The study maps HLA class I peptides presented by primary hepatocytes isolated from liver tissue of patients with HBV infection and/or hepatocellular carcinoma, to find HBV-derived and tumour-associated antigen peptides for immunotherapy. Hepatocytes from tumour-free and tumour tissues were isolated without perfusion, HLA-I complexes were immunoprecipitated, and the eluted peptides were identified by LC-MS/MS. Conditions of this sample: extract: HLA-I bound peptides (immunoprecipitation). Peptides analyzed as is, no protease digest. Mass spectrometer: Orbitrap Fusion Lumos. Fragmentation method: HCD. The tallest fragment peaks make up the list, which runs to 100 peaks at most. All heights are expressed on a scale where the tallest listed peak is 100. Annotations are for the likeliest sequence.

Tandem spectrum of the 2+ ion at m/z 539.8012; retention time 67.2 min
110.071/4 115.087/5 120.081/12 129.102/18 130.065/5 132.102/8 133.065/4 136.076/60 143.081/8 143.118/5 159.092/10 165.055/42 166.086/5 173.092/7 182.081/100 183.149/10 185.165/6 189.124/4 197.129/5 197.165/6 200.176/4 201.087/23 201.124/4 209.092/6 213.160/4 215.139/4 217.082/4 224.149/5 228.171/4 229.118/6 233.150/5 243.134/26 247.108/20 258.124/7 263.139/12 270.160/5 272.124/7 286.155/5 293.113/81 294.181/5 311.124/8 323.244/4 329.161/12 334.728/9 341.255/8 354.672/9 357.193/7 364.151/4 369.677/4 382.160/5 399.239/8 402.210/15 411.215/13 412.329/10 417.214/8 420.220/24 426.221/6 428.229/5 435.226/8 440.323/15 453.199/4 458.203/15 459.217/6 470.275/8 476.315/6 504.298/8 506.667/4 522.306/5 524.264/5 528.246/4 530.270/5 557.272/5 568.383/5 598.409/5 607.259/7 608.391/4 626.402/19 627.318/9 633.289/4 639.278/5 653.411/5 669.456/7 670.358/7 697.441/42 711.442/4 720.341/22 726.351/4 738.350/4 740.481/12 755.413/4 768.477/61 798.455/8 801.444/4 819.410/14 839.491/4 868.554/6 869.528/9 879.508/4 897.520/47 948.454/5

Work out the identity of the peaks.
182.081 is y1, 311.124 is y2, 382.160 is y3, 453.199 is y4, 639.278 is y5, 738.350 is y6, 228.171 is b2, 341.255 is b3, 440.323 is b4, 626.402 is b5, 697.441 is b6, 768.477 is b7, 897.520 is b8, 293.113 is y2-H2O, 364.151 is y3-H2O, 720.341 is y6-H2O, 323.244 is b3-H2O, 608.391 is b5-H2O, 879.508 is b8-H2O, 200.176 is a2, 412.329 is a4, 598.409 is a5, 740.481 is a7, 869.528 is a8, 115.087 is int AA-CO, 143.081 is int AA, 173.092 is int AE-CO, 185.165 is int VL-CO, 201.087 is int AE, 213.160 is int VL, 258.124 is int WA, 272.124 is int AAE, 286.155 is int VW, 329.161 is int WAA, 357.193 is int VWA, 399.239 is int LVW, 428.229 is int VWAA, 458.203 is int WAAE, 470.275 is int LVWA, 136.076 is imm Y, 159.092 is imm W

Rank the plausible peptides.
{"KVLVWAAEY": "99%"}

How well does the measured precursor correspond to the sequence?
With a calculated m/z of 539.8002, the error comes to +1.8 ppm.

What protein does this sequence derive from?
UDP-glucuronosyltransferase 2B10 (UGT2B10, P36537), residues 24 to 32; it is shared, with other genes numbering 2.